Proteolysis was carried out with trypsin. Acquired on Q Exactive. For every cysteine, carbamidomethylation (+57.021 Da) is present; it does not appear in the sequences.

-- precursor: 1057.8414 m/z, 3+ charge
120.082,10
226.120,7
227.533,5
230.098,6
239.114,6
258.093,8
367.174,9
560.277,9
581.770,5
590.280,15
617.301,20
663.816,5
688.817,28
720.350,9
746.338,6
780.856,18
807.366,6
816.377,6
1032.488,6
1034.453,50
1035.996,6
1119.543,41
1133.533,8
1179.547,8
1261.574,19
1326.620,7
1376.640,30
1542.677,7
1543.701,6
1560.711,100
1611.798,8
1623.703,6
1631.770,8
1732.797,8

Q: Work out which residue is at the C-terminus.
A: Arginine [R].

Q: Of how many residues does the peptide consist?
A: Peptide length = 27 residues.

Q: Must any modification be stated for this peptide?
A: None.

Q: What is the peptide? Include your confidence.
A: THQPQQSPQFFLTAPSPCPYLEGQQER
Match probability: 99%

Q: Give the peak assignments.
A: 1560.711 is y13, 1119.543 is y9, 1376.640 is y11, 688.817 is y11^2+, 617.301 is y5, 1261.574 is y10-H2O, 780.856 is y13^2+, 590.280 is b10^2+, 120.082 is Imm-F, 720.350 is b6, 560.277 is y4, 367.174 is b3, 258.093 is int(PC), 1611.798 is b14, 1631.770 is y14, 1179.547 is b10, 1732.797 is y15, 226.120 is int(QP), 1326.620 is b11, 1543.701 is y13-NH3, 807.366 is b7, 1032.488 is b9, 239.114 is b2, 816.377 is y14^2+, 746.338 is y6, 663.816 is b11^2+, 581.770 is b10-NH3^2+

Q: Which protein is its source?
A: Aspartate/glutamate leucyltransferase (bpt, Q57DZ4), residues 2 to 28.